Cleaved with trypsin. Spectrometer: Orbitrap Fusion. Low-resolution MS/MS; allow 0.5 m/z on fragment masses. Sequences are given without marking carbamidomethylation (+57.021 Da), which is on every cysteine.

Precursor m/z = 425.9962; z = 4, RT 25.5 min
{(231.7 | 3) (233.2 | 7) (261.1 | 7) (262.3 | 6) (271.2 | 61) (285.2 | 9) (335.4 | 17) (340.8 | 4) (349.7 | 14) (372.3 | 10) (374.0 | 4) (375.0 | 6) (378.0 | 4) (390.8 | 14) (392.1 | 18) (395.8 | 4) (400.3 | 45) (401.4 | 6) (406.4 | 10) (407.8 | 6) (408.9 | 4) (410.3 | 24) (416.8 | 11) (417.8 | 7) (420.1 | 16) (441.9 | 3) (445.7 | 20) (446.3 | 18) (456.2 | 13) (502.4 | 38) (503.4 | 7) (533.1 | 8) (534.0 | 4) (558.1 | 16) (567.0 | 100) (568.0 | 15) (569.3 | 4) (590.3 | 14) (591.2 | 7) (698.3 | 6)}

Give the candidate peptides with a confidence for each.
#1 TKEPIEIAASKAPAFK 0.99

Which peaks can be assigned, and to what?
567.0 (y11++); 502.4 (y10++); 410.3 (y8++); 445.7 (y9++); 335.4 (y10+++); 558.1 (y11-H2O++); 349.7 (b6++); 456.2 (b4); 406.4 (b7++); 285.2 (b5++); 533.1 (y5); 698.3 (b6); 534.0 (y5 M+1); 569.3 (b5); 441.9 (b8++); 231.7 (y4++)

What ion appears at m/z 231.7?
That's y4++ at m/z 231.7, in other words the last 4 residues (PAFK), charge 2+.